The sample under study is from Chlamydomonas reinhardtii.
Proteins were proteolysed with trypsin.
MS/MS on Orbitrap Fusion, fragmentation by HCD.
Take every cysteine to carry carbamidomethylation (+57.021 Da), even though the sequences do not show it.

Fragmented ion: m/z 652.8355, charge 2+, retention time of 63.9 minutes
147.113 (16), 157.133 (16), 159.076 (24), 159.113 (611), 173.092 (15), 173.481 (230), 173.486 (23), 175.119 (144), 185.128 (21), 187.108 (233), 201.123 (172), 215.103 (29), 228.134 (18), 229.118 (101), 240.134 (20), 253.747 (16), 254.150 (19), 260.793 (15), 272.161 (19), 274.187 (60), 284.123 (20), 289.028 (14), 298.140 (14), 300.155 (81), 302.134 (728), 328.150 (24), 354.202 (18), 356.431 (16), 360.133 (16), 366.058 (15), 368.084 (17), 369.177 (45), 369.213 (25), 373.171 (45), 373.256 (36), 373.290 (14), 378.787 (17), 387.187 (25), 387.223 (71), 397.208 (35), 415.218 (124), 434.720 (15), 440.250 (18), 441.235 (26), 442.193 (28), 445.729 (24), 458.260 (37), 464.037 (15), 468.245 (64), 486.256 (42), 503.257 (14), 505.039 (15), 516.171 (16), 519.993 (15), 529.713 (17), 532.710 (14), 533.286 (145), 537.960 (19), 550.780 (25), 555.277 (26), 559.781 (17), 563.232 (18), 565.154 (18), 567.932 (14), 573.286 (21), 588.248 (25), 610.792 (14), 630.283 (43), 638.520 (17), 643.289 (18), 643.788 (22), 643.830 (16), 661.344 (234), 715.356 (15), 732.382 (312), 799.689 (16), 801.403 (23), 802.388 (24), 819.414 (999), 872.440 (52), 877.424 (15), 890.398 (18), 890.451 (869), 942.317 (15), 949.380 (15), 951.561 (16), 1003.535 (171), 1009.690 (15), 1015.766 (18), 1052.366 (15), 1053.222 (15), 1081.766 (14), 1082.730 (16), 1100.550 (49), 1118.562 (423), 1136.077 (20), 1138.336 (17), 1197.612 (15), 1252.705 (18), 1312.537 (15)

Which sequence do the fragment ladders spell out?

For precursor m/z 652.8355 and charge 2+: neutral mass 1303.656 Da.

Beginning at water plus a proton (19.018), read the y ions from the C-terminus:
y1 175.119: +156.101 = R
y2 274.187: +99.068 = V
y3 373.256: +99.069 = V
y4 533.286: +160.030 = C(+57.02)
y5 661.344: +128.058 = Q
y6 732.382: +71.038 = A
y7 819.414: +87.032 = S
y8 890.451: +71.037 = A
y9 1003.535: +113.084 = L/I
y10 1118.562: +115.027 = D
Between the last y ion and the whole peptide (MH+): 186.10 = a gap, perhaps S + V

b ions: N-terminus first, starting mass one proton (1.007):
b2 187.108: +186.101 = a gap, perhaps S + V
b3 302.134: +115.026 = D
b4 415.218: +113.084 = L/I
b5 486.256: +71.038 = A
b6 573.286: +87.030 = S

These steps get as far as <gap 186.101>DLASAQCVVR, leaving the gaps open. Each L may be isoleucine.

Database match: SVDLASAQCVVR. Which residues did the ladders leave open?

- SV: calculated 186.100, observed 186.101
Total: 1303.655 Da calculated, 1303.656 Da from the precursor.

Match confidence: 99%
Labelled peaks: int. LA-CO 157.133, int. AS 159.076, a2 159.113, y1 175.119, int. LA 185.128, b2 187.108, int. DL-CO 201.123, int. VD 215.103, int. DL 229.118, int. LAS-H2O 254.150, int. LAS 272.161, y2 274.187, b3-H2O 284.123, int. DLA 300.155, b3 302.134, int. AQC 360.133, y3 373.256, int. DLAS 387.187, a4 387.223, b4-H2O 397.208, b4 415.218, y8(2+) 445.729, a5 458.260, b5-H2O 468.245, b5 486.256, y4 533.286, y10-H2O(2+) 550.780, b6-H2O 555.277, y10(2+) 559.781, b6 573.286, prec-H2O(2+) 643.830, y5 661.344, y6-NH3 715.356, y6 732.382, y7-H2O 801.403, y7-NH3 802.388, y7 819.414, y8-H2O 872.440, y8 890.451, y9 1003.535, y10-H2O 1100.550, y10 1118.562